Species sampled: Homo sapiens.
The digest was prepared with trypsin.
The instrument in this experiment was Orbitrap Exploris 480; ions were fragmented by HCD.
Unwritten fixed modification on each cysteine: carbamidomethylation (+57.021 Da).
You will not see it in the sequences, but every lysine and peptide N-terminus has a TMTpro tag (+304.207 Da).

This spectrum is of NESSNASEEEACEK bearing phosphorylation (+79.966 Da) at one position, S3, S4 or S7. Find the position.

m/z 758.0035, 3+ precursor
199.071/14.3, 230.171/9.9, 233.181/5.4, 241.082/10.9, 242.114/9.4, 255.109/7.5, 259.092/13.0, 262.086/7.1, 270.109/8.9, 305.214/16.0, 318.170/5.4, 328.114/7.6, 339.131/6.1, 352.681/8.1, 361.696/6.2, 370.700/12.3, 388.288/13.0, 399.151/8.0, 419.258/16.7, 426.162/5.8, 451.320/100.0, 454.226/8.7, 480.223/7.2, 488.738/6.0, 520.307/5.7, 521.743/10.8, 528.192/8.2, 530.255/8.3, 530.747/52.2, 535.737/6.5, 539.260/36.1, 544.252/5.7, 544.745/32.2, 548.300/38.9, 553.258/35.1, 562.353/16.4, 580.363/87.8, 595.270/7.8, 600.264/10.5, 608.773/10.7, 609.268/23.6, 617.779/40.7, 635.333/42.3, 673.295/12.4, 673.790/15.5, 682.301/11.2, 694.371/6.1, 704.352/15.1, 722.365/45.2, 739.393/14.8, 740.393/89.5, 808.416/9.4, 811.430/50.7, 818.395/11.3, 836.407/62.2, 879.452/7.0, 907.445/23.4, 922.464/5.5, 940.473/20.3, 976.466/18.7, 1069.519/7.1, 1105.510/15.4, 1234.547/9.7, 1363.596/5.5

S7 accounts for b4 at 722.365, b5 at 836.407 and b6 at 907.445, which S4 cannot do. Checked against b3 at 635.333, b4 at 722.365 and b5 at 836.407: S7 fits, no fit for S3. site: S7 | peptide: NESSNAS[+79.9663]EEEACEK.

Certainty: 99%
Fragment assignments:
451.320,y1
580.363,y2
740.393,y3
370.700,y3²⁺
811.430,y4
940.473,y5
1069.519,y6
419.258,b1
548.300,b2
635.333,b3
722.365,b4
836.407,b5
907.445,b6
562.353,y2-H2O
361.696,y3-H2O²⁺
922.464,y5-H2O
704.352,b4-H2O
818.395,b5-H2O
976.466,b7-H3PO4
1105.510,b8-H3PO4
1234.547,b9-H3PO4
1363.596,b10-H3PO4
520.307,a2
694.371,a4
808.416,a5
879.452,a6
241.082,internal EE-H2O
259.092,internal EE
305.214,whole tag